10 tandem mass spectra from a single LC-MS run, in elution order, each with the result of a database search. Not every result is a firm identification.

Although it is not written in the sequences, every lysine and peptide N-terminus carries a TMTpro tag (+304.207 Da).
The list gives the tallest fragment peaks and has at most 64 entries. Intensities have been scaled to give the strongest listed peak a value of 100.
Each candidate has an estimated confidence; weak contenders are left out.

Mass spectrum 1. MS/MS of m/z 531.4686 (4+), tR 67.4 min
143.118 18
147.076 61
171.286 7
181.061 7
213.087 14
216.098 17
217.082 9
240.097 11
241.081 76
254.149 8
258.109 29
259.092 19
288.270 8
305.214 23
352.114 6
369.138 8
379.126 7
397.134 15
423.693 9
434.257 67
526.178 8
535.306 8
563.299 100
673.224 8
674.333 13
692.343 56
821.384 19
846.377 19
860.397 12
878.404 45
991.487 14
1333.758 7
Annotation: 147.076 = y1, 434.257 = b1, 563.299 = b2, 692.343 = b3, 821.384 = b4, 878.404 = b5, 991.487 = b6, 258.109 = y2-H2O, 259.092 = y2-NH3, 674.333 = b3-H2O, 860.397 = b5-H2O, 535.306 = a2, 217.082 = int ES, 305.214 = tag ion
Best candidate: EEEEGIS(ph)QESSEEEQ, 0.35; alternatively EEEEGISQESS(ph)EEEQ, 0.30; alternatively EEEEGISQES(ph)SEEEQ, 0.30
The site of the modification is ambiguous.

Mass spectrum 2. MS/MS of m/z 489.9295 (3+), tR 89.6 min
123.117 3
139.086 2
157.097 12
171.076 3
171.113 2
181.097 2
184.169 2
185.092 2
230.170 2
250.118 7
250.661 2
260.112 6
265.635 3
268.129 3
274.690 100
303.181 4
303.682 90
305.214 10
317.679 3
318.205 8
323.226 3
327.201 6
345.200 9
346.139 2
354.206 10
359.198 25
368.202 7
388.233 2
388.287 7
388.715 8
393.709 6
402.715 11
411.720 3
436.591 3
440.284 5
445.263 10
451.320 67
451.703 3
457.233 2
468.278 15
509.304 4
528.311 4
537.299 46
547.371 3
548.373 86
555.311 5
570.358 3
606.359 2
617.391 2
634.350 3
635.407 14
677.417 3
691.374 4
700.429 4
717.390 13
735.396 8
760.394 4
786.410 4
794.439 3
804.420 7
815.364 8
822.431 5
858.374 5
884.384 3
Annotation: 451.320 = y1, 548.373 = y2, 274.690 = y2^2+, 635.407 = y3, 318.205 = y3^2+, 468.278 = b1, 617.391 = y3-H2O, 537.299 = b2-H3PO4, 634.350 = b3-H3PO4, 735.396 = b4-H3PO4, 815.364 = b4-H2O, 822.431 = b5-H3PO4, 440.284 = a1, 157.097 = int SP-CO, 185.092 = int SP, 305.214 = tag ion
Best candidate: YS(ph)PTSPK, 0.98

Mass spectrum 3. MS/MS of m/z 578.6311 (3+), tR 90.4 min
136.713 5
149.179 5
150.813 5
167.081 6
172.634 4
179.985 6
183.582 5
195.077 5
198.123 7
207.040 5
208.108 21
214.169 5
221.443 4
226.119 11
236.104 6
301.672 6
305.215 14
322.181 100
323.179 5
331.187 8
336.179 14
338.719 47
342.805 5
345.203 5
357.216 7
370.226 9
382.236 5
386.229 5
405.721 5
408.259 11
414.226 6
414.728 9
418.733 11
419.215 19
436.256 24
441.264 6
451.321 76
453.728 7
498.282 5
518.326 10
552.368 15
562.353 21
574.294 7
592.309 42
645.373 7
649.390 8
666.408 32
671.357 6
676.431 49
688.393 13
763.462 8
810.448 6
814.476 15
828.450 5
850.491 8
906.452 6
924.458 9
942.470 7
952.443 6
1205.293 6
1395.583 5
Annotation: 451.321 = y1, 676.431 = y3, 338.719 = y3^2+, 763.462 = y4, 382.236 = y4^2+, 850.491 = y5, 436.256 = b1, 562.353 = y2-NH3, 592.309 = b3-H3PO4, 408.259 = a1, 305.215 = tag ion
Best candidate: MSS(ph)PPSSPQK, 0.80; alternatively MS(ph)SPPSSPQK, 0.15
The site of the modification is ambiguous.

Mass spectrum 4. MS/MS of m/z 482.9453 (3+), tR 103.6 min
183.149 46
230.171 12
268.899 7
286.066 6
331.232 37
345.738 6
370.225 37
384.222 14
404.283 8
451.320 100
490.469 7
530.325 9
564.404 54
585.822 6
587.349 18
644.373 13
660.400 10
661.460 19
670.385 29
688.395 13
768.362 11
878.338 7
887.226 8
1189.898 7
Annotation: 451.320 = y1, 564.404 = y2, 661.460 = y3, 331.232 = y3^2+, 404.283 = b1, 530.325 = b3-H3PO4, 587.349 = b4-H3PO4, 688.395 = b5-H3PO4, 768.362 = b5-H2O
Best candidate: VS(ph)GGTPIK, 0.99

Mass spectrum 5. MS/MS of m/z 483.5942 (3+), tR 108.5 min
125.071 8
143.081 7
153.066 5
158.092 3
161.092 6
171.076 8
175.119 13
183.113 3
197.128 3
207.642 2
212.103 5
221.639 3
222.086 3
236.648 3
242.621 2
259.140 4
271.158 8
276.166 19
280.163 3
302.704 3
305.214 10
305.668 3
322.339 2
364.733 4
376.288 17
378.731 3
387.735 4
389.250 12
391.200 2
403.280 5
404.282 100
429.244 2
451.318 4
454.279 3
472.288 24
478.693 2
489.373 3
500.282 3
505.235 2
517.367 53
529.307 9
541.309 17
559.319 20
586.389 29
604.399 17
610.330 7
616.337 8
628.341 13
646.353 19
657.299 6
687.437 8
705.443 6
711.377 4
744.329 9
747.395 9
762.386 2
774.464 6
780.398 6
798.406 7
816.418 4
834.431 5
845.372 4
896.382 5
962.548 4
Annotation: 175.119 = y1, 276.166 = y2, 389.250 = y3, 657.299 = y5, 744.329 = y6, 845.372 = y7, 404.282 = b1, 517.367 = b2, 604.399 = b3, 705.443 = b4, 158.092 = y1-NH3, 259.140 = y2-NH3, 472.288 = y4-H3PO4, 236.648 = y4-H3PO4^2+, 559.319 = y5-H3PO4, 280.163 = y5-H3PO4^2+, 646.353 = y6-H3PO4, 747.395 = y7-H3PO4, 834.431 = y8-H3PO4, 586.389 = b3-H2O, 687.437 = b4-H2O, 774.464 = b5-H2O, 962.548 = b7-H3PO4, 376.288 = a1, 489.373 = a2, 305.214 = tag ion
Best candidate: VLSTSST(ph)LTR, 0.98

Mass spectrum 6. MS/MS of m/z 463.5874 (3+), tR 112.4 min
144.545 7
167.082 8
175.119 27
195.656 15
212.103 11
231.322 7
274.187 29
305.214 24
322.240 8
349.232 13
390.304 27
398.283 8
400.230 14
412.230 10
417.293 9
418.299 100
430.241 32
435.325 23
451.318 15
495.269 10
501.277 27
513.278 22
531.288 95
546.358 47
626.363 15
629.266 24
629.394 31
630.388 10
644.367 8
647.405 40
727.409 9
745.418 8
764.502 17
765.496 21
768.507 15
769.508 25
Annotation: 175.119 = y1, 274.187 = y2, 629.266 = y5, 418.299 = b1, 546.358 = b2, 647.405 = b3, 430.241 = y4-H3PO4, 531.288 = y5-H3PO4, 644.367 = y6-H3PO4, 745.418 = y7-H3PO4, 629.394 = b3-H2O, 390.304 = a1, 305.214 = tag ion
Best candidate: IQTLTSS(ph)VR, 0.80; alternatively IQTLTS(ph)SVR, 0.15
The site of the modification is ambiguous.

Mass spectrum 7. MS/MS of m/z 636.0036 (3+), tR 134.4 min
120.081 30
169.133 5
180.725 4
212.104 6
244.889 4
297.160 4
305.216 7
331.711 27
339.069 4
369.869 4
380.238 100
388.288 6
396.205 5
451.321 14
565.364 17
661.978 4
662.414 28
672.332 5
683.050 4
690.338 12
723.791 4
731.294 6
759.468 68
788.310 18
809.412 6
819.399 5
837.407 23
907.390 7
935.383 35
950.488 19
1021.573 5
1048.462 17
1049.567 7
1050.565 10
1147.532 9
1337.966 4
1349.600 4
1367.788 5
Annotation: 451.321 = y1, 565.364 = y2, 662.414 = y3, 331.711 = y3^2+, 759.468 = y4, 380.238 = y4^2+, 731.294 = b4, 788.310 = b5, 935.383 = b6, 1048.462 = b7, 1147.532 = b8, 690.338 = b5-H3PO4, 837.407 = b6-H3PO4, 950.488 = b7-H3PO4, 1049.567 = b8-H3PO4, 907.390 = a6, 212.104 = int PN, 120.081 = imm F, 305.216 = tag ion
Best candidate: GS(ph)SDGFIVPPNK, 0.50; alternatively GSS(ph)DGFIVPPNK, 0.45
The site of the modification is ambiguous.

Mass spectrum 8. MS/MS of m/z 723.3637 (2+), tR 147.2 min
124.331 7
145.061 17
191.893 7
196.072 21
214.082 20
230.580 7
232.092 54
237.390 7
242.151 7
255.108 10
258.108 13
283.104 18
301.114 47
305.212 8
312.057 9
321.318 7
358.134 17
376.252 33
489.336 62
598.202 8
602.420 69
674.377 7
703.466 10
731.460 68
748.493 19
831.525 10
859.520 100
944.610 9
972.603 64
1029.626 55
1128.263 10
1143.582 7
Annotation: 376.252 = b1, 489.336 = b2, 602.420 = b3, 731.460 = b4, 859.520 = b5, 972.603 = b6, 1029.626 = b7, 145.061 = y2-H2O, 232.092 = y3-H3PO4, 312.057 = y3-H2O, 703.466 = a4, 831.525 = a5, 944.610 = a6, 674.377 = parent-H3PO4^2+, 242.151 = int QL, 258.108 = int EQ, 305.212 = tag ion
Best candidate: ALLEQLGSS(ph)GS, 0.55; alternatively ALLEQLGSSGS(ph), 0.35; alternatively ALLEQLGS(ph)SGS, 0.05
The site of the modification is ambiguous.

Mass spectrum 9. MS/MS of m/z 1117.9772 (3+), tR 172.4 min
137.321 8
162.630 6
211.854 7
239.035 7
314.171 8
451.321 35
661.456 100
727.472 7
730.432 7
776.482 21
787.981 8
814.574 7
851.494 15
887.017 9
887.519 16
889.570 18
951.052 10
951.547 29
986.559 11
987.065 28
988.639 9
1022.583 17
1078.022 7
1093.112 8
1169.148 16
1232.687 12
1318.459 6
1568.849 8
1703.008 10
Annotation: 451.321 = y1, 661.456 = y3, 776.482 = y4, 889.570 = y5, 988.639 = y6, 730.432 = b11^2+, 851.494 = b13^2+, 887.017 = b14^2+, 951.052 = b15^2+, 986.559 = b16^2+, 727.472 = b4-NH3, 314.171 = int LEA, 887.519 = b14^2+ M+1
Best candidate: GIIRPGTAFELLEAQAATGYVIDPIK, 0.90

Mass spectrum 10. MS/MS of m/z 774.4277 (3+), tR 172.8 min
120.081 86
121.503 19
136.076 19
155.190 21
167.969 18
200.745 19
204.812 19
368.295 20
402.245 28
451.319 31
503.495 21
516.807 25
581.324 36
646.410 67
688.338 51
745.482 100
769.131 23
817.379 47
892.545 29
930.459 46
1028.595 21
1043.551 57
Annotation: 402.245 = y3, 688.338 = y6, 817.379 = y7, 930.459 = y8, 1043.551 = y9, 646.410 = b3, 745.482 = b4, 892.545 = b5, 120.081 = imm F
Best candidate: IVEVFGTEVLLENGDINR, 0.90

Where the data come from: organism=Homo sapiens. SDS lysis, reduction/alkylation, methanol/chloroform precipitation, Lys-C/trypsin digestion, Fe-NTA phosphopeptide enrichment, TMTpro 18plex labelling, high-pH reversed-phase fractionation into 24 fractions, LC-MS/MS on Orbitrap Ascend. The sample: run type: fraction series; extract: Fe-NTA phosphopeptide enrichment; fraction: 1. Proteins were cut into peptides with trypsin. Measured on Orbitrap Ascend (HCD).